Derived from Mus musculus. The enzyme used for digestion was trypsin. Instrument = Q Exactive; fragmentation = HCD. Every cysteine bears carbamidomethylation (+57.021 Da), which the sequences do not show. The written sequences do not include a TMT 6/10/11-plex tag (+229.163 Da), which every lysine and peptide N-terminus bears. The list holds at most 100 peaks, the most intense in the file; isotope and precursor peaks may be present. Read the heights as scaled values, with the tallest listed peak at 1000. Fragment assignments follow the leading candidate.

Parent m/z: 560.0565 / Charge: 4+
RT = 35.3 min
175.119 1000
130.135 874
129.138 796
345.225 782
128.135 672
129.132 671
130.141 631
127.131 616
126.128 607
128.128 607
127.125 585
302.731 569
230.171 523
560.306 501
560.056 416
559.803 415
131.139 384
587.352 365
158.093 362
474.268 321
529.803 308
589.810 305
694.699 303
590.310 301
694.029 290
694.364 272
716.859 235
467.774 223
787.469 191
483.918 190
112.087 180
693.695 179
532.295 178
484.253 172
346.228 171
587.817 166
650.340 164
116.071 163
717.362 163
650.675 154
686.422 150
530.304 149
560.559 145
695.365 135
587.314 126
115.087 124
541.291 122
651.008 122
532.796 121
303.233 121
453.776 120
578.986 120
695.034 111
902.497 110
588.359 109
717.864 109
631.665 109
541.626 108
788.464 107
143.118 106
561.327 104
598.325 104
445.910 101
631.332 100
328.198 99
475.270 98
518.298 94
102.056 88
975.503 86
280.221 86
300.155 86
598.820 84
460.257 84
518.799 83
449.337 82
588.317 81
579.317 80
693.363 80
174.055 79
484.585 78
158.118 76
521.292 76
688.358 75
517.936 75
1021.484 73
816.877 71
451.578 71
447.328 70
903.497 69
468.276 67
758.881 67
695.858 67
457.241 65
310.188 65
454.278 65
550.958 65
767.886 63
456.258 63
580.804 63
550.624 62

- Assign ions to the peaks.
  175.12: y1 +R, 345.23: y3 +GI, 474.27: y4 +E, 587.35: y5 +L, 587.31: y10++, 517.94: b11+++, 158.09: y1-NH3, 328.20: y3-NH3, 456.26: y4-H2O, 457.24: y4-NH3, 300.16: int(LEG), 102.06: Imm-E, 112.09: Imm-R-NH3, 230.17: whole tag, 126.13: tag reporter, 127.13: tag reporter, 127.13: tag reporter, 128.13: tag reporter, 128.14: tag reporter, 129.13: tag reporter, 129.14: tag reporter, 130.14: tag reporter, 130.14: tag reporter, 131.14: tag reporter, 346.23: y3 13C, 475.27: y4 13C, 587.82: y10++ 13C, 588.32: y10++ 13C2, 588.36: y5 13C

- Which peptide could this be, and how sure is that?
  PLVM(ox)HQLRCNGVLEGIR
P(correct): 85%
Lower-ranked matches: another sequence or form (15%)

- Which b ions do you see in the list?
  b11.

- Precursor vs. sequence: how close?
  We calculate m/z 560.0607, so the error is -7.4 ppm.